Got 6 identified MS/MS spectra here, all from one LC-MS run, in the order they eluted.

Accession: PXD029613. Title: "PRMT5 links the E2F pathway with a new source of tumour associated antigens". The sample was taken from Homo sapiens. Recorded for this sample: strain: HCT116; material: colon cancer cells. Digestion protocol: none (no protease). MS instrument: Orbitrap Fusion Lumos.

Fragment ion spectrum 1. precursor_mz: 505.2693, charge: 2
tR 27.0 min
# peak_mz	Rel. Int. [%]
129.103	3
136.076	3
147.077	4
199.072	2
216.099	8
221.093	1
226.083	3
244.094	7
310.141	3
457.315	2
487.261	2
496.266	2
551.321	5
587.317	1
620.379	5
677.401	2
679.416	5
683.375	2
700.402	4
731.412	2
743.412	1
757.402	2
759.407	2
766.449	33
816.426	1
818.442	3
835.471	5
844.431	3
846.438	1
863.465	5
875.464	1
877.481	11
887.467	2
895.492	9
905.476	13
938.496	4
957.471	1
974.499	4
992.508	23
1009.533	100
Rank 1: NESKKLYGA (very high, 99%)
Precursor mass error: +0.0 ppm | Bonds covered: 7 of 8 | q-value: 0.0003 | From protein: GMP synthase [glutamine-hydrolyzing] (GMPS, P49915)
Identified fragments: 136.076 Y immonium, 147.077 y2, 216.099 a2, 226.083 b2-H2O, 244.094 b2, 310.141 y3, 457.315 internal-SKKL, 496.266 precursor-H2O^2, 551.321 y5, 587.317 b5, 679.416 y6, 683.375 b6-NH3, 700.402 b6, 766.449 y7, 835.471 a7, 846.438 b7-NH3, 863.465 b7, 877.481 y8-H2O, 895.492 y8, 1009.533 precursor

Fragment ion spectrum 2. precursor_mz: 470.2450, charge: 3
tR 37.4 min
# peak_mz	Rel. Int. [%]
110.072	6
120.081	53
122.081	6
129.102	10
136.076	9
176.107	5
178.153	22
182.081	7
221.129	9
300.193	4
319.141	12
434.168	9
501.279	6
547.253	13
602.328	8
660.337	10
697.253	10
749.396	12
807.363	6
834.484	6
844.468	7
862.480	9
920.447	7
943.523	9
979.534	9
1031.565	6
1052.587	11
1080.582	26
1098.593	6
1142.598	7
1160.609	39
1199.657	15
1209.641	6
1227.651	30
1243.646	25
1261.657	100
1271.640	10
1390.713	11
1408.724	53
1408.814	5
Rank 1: FTERSKLIDHY (very high, 99%)
Precursor mass error: -1.1 ppm | Bonds covered: 8 of 10 | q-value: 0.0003 | From protein: Zinc finger protein 746 (ZNF746, Q6NUN9)
Identified fragments: 110.072 H immonium, 120.081 F immonium, 136.076 Y immonium, 182.081 y1, 221.129 a2, 319.141 y2, 434.168 y3, 501.279 internal-ERSK, 547.253 y4, 660.337 y5, 749.396 b6, 834.484 a7, 844.468 b7-H2O, 862.480 b7, 1031.565 y8, 1142.598 y9-H2O, 1160.609 y9, 1199.657 a10, 1209.641 b10-H2O, 1227.651 b10, 1243.646 y10-H2O, 1261.657 y10, 1408.724 precursor

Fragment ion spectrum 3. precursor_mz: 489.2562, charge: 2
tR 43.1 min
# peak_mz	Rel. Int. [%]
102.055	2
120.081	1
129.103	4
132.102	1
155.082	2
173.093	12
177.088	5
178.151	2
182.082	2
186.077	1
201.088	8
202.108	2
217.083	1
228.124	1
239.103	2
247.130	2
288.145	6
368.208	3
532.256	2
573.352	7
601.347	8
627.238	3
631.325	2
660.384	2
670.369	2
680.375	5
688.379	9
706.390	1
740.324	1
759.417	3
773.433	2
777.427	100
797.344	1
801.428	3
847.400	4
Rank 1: AEPSRFISA (high, 90%)
Precursor mass error: +0.1 ppm | Bonds covered: 3 of 8 | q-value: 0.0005 | From protein: Procollagen galactosyltransferase 1 (COLGALT1, Q8NBJ5)
Identified fragments: 102.055 E immonium, 120.081 F immonium, 173.093 a2, 177.088 y2, 201.088 b2, 601.347 internal-PSRFI, 680.375 y6, 688.379 internal-PSRFIS, 759.417 y7-H2O, 773.433 a7, 777.427 y7, 801.428 b7

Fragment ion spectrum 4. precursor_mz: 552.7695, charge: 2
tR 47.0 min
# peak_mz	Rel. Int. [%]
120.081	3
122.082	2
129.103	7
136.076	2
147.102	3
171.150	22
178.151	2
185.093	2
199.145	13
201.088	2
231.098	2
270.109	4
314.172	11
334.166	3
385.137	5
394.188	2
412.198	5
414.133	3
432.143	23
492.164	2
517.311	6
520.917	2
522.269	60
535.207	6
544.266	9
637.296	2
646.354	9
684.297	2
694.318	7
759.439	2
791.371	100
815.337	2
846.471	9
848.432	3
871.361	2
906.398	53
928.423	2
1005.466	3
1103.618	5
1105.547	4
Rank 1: VVDPGDPRSY (very high, 99%)
Precursor mass error: -0.3 ppm | Bonds covered: 6 of 9 | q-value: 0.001 | From protein: Serine/threonine-protein kinase PAK 4 (PAK4, O96013)
Identified fragments: 136.076 Y immonium, 171.150 a2, 199.145 b2, 270.109 internal-DPG, 314.172 b3, 385.137 internal-DPGD, 522.269 y4, 637.296 y5, 694.318 y6, 791.371 y7, 906.398 y8, 1005.466 y9

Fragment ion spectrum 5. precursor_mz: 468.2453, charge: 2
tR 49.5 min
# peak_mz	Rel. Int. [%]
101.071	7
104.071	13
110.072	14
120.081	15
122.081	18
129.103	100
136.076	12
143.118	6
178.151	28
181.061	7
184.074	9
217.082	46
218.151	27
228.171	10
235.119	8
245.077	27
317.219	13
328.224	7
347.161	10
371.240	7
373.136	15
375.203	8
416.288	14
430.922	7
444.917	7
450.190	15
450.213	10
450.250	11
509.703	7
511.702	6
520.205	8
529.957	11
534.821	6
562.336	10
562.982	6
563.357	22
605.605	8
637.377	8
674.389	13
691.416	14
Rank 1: DEQFVVKA (very high, 99%)
Precursor mass error: +0.1 ppm | Bonds covered: 5 of 7 | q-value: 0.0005 | From protein: Zinc phosphodiesterase ELAC protein 1 (ELAC1, Q9H777)
Identified fragments: 101.071 Q immonium, 120.081 F immonium, 217.082 a2, 218.151 y2, 245.077 b2, 317.219 y3, 373.136 b3, 375.203 internal-QFV, 416.288 y4, 520.205 b4, 563.357 y5, 674.389 y6-NH3, 691.416 y6

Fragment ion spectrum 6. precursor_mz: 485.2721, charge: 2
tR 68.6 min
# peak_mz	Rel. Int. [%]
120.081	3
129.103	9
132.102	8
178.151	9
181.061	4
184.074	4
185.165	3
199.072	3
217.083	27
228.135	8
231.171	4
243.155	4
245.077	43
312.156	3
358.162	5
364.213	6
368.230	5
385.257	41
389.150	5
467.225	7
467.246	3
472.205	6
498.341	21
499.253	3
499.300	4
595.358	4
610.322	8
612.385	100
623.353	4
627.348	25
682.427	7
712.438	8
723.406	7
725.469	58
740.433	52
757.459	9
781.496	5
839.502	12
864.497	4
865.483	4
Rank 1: DEINIPRL (very high, 99%)
Precursor mass error: +0.6 ppm | Bonds covered: 5 of 7 | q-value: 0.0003 | From protein: Fanconi anemia group D2 protein (FANCD2, Q9BXW9)
Identified fragments: 132.102 y1, 217.083 a2, 228.135 internal-IN, 245.077 b2, 358.162 b3, 368.230 y3-NH3, 385.257 y3, 472.205 b4, 498.341 y4, 595.358 y5-NH3, 612.385 y5, 725.469 y6